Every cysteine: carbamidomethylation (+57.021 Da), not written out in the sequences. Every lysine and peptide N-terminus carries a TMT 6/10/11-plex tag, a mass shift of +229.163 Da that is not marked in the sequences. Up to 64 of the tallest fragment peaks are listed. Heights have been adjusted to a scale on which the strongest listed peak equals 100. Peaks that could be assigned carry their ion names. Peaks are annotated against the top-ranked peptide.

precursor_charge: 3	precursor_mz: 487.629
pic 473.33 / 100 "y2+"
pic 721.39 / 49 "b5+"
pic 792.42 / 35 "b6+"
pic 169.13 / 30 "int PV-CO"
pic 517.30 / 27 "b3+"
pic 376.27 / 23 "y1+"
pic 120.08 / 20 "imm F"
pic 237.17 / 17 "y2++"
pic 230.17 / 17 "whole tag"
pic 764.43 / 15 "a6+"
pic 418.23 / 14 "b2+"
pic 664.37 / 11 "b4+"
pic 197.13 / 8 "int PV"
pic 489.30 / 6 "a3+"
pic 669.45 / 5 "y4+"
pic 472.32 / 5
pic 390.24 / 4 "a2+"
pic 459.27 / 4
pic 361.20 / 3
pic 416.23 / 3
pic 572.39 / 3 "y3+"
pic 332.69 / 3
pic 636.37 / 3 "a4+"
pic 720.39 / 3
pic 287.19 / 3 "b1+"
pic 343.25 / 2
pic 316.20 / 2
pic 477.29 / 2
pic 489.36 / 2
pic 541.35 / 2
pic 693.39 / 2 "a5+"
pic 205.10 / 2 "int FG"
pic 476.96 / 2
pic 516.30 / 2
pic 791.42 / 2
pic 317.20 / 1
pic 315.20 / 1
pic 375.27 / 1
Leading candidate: GMVFGAPVPK [very strong]
Mods: only the fixed ones
Monoisotopic mass: 1459.8627 Da
Intensity explained: 91%
Backbone bonds with an ion: 9 of 9
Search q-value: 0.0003
Source protein: Structural maintenance of chromosomes flexible hinge domain-containing protein 1 (SMCHD1, A0A8V0X257)
Location: 1885-1894
Protein's organism: Gallus gallus
Precursor neutral mass: 1459.865 Da
Residues the ladder does not order: none

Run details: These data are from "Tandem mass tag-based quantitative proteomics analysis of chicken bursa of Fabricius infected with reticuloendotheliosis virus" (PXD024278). The sample derives from Gallus gallus. Experimental condition: strain: specific-pathogen-free chicken; material: bursa of Fabricius; fraction: 5. Digestion protease: trypsin. Instrument = Q Exactive Plus; fragmentation = HCD.